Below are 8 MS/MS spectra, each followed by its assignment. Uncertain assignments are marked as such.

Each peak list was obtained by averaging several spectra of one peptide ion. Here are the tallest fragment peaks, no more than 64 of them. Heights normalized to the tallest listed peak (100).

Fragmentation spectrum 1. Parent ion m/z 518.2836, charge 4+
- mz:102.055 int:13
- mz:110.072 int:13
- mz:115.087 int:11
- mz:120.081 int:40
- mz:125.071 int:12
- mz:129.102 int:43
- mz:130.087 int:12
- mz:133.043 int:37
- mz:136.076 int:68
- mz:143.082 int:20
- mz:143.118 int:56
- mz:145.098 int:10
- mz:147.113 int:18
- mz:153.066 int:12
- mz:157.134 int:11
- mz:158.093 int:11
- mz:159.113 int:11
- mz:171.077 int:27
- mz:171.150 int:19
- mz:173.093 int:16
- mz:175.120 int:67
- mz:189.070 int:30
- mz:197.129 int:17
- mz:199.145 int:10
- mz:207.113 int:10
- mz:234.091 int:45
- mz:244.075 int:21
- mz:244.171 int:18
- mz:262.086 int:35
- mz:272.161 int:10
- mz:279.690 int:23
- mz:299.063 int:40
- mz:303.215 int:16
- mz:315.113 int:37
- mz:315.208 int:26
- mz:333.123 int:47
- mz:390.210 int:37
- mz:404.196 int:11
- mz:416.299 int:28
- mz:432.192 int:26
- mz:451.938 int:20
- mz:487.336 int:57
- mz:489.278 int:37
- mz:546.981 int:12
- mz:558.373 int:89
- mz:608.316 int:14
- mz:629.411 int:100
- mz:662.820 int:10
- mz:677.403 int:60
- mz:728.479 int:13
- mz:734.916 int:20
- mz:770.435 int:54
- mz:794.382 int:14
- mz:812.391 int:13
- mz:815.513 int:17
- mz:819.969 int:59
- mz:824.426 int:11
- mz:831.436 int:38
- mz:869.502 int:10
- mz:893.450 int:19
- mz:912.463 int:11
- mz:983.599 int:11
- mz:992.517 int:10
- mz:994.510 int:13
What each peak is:
mz,ion
175.12,y1+ +R
303.22,y2+ +K
416.30,y3+ +I
487.34,y4+ +A
244.17,y4++
558.37,y5+ +A
279.69,y5++
629.41,y6+ +A
315.21,y6++
728.48,y7+ +V
815.51,y8+ +S
983.60,y10+ +PA
677.40,y13++ +VRD
451.94,y13+++
734.92,y14++ +D
770.44,y15++ +A
819.97,y16++ +V
546.98,y16+++
869.50,y17++ +V
262.09,b2+ +C[+57.0215]T
333.12,b3+ +A
432.19,b4+ +V
158.09,y1-NH3+
244.08,b2-H2O+
315.11,b3-H2O+
662.82,b13-H2O++
133.04,a1+
234.09,a2+
404.20,a4+
115.09,int AA-CO
143.08,int AA
145.10,int TA-CO
171.15,int VV-CO
173.09,int TA
199.15,int VV
272.16,int TAV
Sequence: C[+57.0215]TAVVADVRDPASVAAAIKR
Match confidence: firm, 99%
Other possibilities: none in contention
Elemental formula: C87H152N28O28S

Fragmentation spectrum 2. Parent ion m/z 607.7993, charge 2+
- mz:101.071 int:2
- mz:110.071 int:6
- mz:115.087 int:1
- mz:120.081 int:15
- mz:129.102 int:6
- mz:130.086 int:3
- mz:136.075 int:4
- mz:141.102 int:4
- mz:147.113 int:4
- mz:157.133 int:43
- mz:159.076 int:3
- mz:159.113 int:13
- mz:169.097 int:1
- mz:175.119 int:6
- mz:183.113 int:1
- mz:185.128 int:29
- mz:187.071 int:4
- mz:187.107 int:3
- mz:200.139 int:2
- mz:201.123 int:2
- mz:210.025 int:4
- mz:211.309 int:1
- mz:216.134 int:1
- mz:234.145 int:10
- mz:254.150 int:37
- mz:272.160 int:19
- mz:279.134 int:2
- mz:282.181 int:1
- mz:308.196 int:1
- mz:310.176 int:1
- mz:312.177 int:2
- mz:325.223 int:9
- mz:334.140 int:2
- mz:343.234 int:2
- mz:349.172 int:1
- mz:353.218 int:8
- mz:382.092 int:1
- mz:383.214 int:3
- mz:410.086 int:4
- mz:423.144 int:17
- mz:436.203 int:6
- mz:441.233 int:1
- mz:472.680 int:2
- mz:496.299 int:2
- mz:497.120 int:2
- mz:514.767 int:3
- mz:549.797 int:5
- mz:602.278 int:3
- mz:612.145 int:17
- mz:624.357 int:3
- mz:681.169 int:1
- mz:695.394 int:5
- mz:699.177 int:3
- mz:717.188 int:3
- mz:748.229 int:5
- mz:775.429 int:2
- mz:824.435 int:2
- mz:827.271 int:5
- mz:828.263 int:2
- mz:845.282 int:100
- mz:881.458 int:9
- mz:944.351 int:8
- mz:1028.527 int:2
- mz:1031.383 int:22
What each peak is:
mz,ion
175.12,y1+ +R
312.18,y2+ +H
383.21,y3+ +A
496.30,y4+ +L
624.36,y5+ +Q
695.39,y6+ +A
824.44,y7+ +E
881.46,y8+ +G
441.23,y8++
1028.53,y9+ +F
514.77,y9++
187.07,b2+ +DA
334.14,b3+ +F
159.08,a2+
101.07,immonium Q
110.07,immonium H
120.08,immonium F
Sequence: DAFGEAQLAHR
Match confidence: good, 90%
Other possibilities: none in contention
Elemental formula: C52H79N17O17

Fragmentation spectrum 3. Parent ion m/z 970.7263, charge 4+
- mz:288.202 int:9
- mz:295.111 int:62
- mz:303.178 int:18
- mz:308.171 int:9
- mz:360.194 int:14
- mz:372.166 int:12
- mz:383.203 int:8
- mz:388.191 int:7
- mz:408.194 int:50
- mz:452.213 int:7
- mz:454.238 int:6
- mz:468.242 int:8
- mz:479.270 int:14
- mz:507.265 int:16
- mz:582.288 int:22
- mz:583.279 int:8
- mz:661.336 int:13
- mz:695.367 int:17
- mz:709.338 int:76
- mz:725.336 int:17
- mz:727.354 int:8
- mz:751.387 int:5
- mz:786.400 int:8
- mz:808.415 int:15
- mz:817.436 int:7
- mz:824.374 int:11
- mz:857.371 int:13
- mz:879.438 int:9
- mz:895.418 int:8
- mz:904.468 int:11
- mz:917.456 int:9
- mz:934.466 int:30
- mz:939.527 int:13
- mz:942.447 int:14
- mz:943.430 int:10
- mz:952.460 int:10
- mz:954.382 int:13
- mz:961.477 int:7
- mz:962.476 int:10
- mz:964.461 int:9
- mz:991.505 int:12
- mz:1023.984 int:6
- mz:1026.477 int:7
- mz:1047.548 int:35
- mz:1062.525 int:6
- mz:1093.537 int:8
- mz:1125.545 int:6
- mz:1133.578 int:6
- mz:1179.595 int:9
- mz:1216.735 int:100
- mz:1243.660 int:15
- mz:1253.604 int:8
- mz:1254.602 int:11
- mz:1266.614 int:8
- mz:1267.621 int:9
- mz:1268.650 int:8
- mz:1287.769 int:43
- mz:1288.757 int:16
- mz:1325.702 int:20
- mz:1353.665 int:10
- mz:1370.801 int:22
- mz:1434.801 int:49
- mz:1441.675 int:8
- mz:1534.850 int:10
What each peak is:
mz,ion
303.18,y2+ +QR
709.34,y6+
808.42,y7+ +V
879.44,y8+ +A
1026.48,y9+ +M[+15.9949]
1125.55,y10+ +V
1253.60,y12+ +GA
452.21,y13+++ +T
1023.98,y19++
308.17,b3+ +AVH
934.47,b9+
1047.55,b10+ +I
1243.66,b12+ +PV
786.40,b15++ +WAA
917.46,b17++ +N[+0.9840]F
962.48,y9-CH4SO+
1254.60,b23-H2O++
383.20,int PVW
454.24,int PVWA
Sequence: AVHPLTGEEIPVWAAN[+0.9840]FVLMEYGTGAVM[+15.9949]AVPGHDQR
Match confidence: good, 90%
Other possibilities: none in contention
Elemental formula: C174H263N45O52S2

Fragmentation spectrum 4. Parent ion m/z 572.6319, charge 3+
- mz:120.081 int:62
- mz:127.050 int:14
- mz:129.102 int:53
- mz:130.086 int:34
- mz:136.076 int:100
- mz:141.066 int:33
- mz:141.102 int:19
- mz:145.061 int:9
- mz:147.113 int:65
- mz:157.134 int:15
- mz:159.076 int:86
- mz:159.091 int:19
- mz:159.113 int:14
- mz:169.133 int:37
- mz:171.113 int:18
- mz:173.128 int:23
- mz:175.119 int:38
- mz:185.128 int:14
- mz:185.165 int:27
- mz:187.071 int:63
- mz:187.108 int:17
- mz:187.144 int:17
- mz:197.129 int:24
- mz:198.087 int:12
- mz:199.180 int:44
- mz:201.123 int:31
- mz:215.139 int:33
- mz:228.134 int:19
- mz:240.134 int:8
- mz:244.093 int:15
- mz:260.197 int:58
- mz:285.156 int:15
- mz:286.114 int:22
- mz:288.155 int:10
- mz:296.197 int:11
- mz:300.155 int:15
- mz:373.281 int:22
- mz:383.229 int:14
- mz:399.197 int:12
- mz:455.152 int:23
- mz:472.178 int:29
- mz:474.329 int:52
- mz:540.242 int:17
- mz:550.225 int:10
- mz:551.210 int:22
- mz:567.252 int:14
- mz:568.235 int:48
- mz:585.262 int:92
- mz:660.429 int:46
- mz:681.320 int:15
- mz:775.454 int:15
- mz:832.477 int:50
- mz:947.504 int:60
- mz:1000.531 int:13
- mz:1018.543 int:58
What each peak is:
mz,ion
147.11,y1+ +K
260.20,y2+ +I
373.28,y3+ +I
187.14,y3++
474.33,y4+ +T
660.43,y6+ +SV
775.45,y7+ +D
832.48,y8+ +G
947.50,y9+ +D
1018.54,y10+ +A
187.07,b2+ +DA
472.18,b5+ +NGN
585.26,b6+ +L
129.10,y1-H2O+
130.09,y1-NH3+
1000.53,y10-H2O+
455.15,b5-NH3+
567.25,b6-H2O+
568.24,b6-NH3+
681.32,b7-NH3+
159.08,a2+
157.13,int LA-CO
159.11,int SV-CO
173.13,int VT-CO
185.13,int LA
187.11,int SV
197.13,int TI-H2O
201.12,int VT
215.14,int TI
228.13,int NL
244.09,int ADG
285.16,int GNL
286.11,int NGN
288.16,int SVT
300.16,int LAD
399.20,int NGNL
Sequence: DANGNLLADGDSVTIIK
Match confidence: firm, 99%
Other possibilities: none in contention
Elemental formula: C72H122N20O28

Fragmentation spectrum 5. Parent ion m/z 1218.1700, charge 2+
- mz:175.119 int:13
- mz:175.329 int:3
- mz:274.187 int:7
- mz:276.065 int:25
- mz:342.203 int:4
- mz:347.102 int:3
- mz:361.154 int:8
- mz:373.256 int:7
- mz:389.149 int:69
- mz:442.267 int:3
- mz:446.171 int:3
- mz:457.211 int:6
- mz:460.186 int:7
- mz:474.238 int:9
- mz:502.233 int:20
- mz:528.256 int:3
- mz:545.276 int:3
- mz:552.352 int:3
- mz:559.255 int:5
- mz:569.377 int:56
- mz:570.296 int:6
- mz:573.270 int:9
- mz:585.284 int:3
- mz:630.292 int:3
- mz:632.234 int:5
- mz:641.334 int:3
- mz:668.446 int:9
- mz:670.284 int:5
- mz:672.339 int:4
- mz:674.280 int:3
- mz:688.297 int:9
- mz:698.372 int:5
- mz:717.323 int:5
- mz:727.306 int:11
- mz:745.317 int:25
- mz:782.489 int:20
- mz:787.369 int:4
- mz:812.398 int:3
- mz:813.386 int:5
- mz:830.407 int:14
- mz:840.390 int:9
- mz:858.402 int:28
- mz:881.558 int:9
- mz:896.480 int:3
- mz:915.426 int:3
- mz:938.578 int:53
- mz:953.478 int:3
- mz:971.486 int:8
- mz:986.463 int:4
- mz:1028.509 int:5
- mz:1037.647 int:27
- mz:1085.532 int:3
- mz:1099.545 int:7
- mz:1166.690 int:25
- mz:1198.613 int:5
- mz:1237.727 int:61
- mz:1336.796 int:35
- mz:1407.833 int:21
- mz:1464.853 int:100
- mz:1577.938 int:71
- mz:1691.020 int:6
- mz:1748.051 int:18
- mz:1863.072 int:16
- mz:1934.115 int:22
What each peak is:
mz,ion
175.12,y1+ +R
274.19,y2+ +V
373.26,y3+ +V
569.38,y5+ +PV
668.45,y6+ +V
782.49,y7+ +N
881.56,y8+ +V
938.58,y9+ +G
1037.65,y10+ +V
1166.69,y11+ +E
1237.73,y12+ +A
1336.80,y13+ +V
1407.83,y14+ +A
1464.85,y15+ +G
1577.94,y16+ +I
1691.02,y17+ +I
1748.05,y18+ +G
1863.07,y19+ +D
1934.12,y20+ +A
276.07,b2+ +C[+57.0215]D
389.15,b3+ +L
502.23,b4+ +I
573.27,b5+ +A
688.30,b6+ +D
745.32,b7+ +G
858.40,b8+ +I
971.49,b9+ +I
1028.51,b10+ +G
1099.55,b11+ +A
1198.61,b12+ +V
552.35,y5-NH3+
670.28,b6-H2O+
727.31,b7-H2O+
840.39,b8-H2O+
953.48,b9-H2O+
361.15,a3+
474.24,a4+
545.28,a5+
717.32,a7+
830.41,a8+
342.20,int DLI
Sequence: C[+57.0215]DLIADGIIGAVAEVGVNVPVVVR
Match confidence: firm, 99%
Other possibilities: none in contention
Elemental formula: C107H183N29O33S

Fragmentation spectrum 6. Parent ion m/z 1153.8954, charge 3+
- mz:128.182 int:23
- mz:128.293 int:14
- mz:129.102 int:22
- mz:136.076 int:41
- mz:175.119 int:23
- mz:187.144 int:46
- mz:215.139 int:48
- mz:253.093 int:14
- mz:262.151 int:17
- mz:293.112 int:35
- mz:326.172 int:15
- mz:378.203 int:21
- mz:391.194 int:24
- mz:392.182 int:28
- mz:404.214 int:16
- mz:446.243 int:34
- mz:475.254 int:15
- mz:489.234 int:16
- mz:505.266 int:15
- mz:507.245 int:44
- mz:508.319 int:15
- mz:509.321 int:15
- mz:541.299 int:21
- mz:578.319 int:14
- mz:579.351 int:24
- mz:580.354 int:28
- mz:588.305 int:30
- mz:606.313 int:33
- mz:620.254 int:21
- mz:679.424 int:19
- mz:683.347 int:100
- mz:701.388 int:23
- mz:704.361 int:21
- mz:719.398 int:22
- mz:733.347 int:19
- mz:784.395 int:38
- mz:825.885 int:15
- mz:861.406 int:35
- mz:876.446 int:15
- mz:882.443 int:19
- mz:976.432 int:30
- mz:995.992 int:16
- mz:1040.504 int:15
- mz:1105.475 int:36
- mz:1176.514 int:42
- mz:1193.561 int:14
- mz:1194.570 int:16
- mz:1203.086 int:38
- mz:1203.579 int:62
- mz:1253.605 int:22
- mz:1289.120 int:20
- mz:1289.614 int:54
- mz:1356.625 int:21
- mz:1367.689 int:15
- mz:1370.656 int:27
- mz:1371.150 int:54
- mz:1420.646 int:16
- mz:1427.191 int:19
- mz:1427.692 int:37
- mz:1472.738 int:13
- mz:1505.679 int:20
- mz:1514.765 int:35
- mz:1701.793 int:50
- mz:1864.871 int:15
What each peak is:
mz,ion
175.12,y1+ +R
1193.56,y9+
1356.63,y10+ +Y
253.09,b2+ +DH
825.89,b15++
995.99,b18++ +LLN
1253.61,y20-NH3++
1505.68,b14-NH3+
1370.66,b24-NH3++
391.19,int NIY
136.08,immonium Y
1194.57,y9+ isotope
1371.15,b24-NH3++ isotope
Sequence: DHLNTLGGEHHDPVQLLNIYYETPDNWLR
Match confidence: good, 90%
Other possibilities: none in contention
Elemental formula: C155H227N43O48

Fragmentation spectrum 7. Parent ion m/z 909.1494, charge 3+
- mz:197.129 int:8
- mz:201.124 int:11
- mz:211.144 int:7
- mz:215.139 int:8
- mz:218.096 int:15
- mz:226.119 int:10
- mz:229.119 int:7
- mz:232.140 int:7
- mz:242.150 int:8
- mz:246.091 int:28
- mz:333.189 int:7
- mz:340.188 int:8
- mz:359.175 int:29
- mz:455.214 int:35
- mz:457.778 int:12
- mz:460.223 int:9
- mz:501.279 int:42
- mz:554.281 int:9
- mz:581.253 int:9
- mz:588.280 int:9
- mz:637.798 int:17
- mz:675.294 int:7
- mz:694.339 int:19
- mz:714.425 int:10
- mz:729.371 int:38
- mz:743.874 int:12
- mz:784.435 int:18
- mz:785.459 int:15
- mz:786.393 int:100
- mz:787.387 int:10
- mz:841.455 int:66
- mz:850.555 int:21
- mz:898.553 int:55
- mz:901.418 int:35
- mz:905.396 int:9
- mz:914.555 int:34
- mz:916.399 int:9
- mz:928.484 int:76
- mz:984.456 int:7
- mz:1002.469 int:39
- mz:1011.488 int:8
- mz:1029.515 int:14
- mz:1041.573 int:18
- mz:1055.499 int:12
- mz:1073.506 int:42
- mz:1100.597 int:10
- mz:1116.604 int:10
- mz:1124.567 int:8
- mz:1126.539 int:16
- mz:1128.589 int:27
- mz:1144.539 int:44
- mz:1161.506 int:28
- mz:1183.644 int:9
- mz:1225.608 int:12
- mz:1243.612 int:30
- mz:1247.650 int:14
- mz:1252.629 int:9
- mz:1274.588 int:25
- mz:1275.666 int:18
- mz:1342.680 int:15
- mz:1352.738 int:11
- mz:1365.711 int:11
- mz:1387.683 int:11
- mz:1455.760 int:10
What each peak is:
mz,ion
914.56,y8+
457.78,y8++
1116.60,y10+ +SD
1247.65,y11+ +M
229.12,b2+ +DL
1252.63,b12+
1365.71,b13+ +L
850.56,y8-CH4SO+
1183.64,y11-CH4SO+
340.19,b3-NH3+
201.12,a2+
Sequence: DLKPVVEMGPDALIMSDPGLIM[+15.9949]LVR
Match confidence: tentative, 55%
Other possibilities: DLKPVVEMGPDALIM[+15.9949]SDPGLIMLVR [speculative, 30%]
The site of the modification is ambiguous.

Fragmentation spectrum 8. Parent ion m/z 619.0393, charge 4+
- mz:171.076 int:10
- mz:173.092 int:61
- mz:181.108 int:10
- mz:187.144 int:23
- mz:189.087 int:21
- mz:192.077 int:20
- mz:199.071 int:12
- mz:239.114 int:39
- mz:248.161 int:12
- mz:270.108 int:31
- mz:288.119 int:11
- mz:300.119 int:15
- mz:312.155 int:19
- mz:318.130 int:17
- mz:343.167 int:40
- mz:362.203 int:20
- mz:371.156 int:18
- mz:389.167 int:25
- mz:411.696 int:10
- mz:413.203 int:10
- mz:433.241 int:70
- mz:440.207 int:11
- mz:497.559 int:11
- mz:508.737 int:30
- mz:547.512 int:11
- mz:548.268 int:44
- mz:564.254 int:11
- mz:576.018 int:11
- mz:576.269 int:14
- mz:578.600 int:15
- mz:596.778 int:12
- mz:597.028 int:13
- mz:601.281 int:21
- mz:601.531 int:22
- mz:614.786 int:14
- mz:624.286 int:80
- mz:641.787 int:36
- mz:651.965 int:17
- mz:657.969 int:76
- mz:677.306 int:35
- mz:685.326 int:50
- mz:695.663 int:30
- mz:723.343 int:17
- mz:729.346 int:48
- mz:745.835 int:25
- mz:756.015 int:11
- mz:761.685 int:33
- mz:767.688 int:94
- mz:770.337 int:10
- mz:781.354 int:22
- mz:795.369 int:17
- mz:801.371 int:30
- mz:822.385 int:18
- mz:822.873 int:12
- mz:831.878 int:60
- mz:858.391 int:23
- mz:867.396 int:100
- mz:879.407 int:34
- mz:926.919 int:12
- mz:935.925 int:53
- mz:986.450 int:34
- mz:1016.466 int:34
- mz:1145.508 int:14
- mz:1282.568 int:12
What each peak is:
mz,ion
248.16,y2+ +TK
362.20,y4+ +GG
433.24,y5+ +A
548.27,y6+ +D
685.33,y7+ +H
343.17,y7++
822.39,y8+ +H
411.70,y8++
879.41,y9+ +G
440.21,y9++
1016.47,y10+ +H
508.74,y10++
1145.51,y11+ +E
1282.57,y12+ +H
641.79,y12++
677.31,y13++ +A
745.84,y14++ +H
497.56,y14+++
781.35,y15++ +A
831.88,y16++ +T
867.40,y17++ +A
578.60,y17+++
935.93,y18++ +H
624.29,y18+++
986.45,y19++ +T
657.97,y19+++
695.66,y20+++ +L
767.69,y22+++ +DT
576.02,y22++++
801.37,y23+++ +T
601.28,y23++++
173.09,b2+ +AT
288.12,b3+ +D
389.17,b4+ +T
729.35,b14++
564.25,y11-H2O++
822.87,y16-H2O++
858.39,y17-H2O++
926.92,y18-H2O++
270.11,b3-H2O+
371.16,b4-H2O+
614.79,precursor-NH3++++
239.11,int TH
300.12,int TDT-H2O
318.13,int TDT
576.27,y22++++ isotope
601.53,y23++++ isotope
Sequence: ATDTLTHATAHAHEHGHHDAGGTK
Match confidence: firm, 99%
Other possibilities: none in contention
Elemental formula: C102H153N37O36

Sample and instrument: The sample was taken from Escherichia coli. Precursor fragmentation: HCD.